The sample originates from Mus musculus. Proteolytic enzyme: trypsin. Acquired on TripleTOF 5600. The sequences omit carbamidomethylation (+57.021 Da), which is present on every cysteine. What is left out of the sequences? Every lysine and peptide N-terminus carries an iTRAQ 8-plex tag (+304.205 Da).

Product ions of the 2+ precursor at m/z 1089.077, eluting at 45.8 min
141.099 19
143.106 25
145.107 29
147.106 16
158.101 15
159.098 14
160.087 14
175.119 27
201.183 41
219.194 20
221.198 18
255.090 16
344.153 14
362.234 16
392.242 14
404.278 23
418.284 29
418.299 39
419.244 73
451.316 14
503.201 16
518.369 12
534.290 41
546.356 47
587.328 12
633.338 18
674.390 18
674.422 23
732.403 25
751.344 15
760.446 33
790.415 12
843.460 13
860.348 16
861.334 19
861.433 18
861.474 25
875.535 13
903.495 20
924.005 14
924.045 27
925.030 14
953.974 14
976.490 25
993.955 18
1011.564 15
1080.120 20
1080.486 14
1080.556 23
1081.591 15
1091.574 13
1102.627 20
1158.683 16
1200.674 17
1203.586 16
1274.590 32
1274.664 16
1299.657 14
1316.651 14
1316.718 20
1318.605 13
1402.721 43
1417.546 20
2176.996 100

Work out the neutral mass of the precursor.
Mass (neutral) 2176.139 Da, computed as (m/z − 1.00728) × 2.

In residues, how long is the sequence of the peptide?
16 amino acid residues.

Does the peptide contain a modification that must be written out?
Nope.

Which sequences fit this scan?
LQQTQAQVDEVVDIMR (confidence 99%)

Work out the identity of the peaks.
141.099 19 ?
143.106 25 ?
145.107 29 ?
147.106 16 ?
158.101 15 ?
159.098 14 ?
160.087 14 ?
175.119 27 y1
201.183 41 ?
219.194 20 ?
221.198 18 ?
255.090 16 ?
344.153 14 ?
362.234 16 ?
392.242 14 ?
404.278 23 ?
418.284 29 ?
418.299 39 b1
419.244 73 y3
451.316 14 ?
503.201 16 ?
518.369 12 a2
534.290 41 ?
546.356 47 b2
587.328 12 ?
633.338 18 y5
674.390 18 ?
674.422 23 b3
732.403 25 y6
751.344 15 ?
760.446 33 ?
790.415 12 ?
843.460 13 ?
860.348 16 ?
861.334 19 ?
861.433 18 y7
861.474 25 ?
875.535 13 ?
903.495 20 ?
924.005 14 ?
924.045 27 ?
925.030 14 ?
953.974 14 ?
976.490 25 y8
993.955 18 ?
1011.564 15 ?
1080.120 20 ?
1080.486 14 ?
1080.556 23 prec-NH3²⁺
1081.591 15 ?
1091.574 13 ?
1102.627 20 b7
1158.683 16 ?
1200.674 17 ?
1203.586 16 y10
1274.590 32 ?
1274.664 16 y11
1299.657 14 ?
1316.651 14 ?
1316.718 20 b9
1318.605 13 ?
1402.721 43 y12
1417.546 20 ?
2176.996 100 ?

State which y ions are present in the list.
y1, y3, y5, y6, y7, y8, y10, y11 and y12.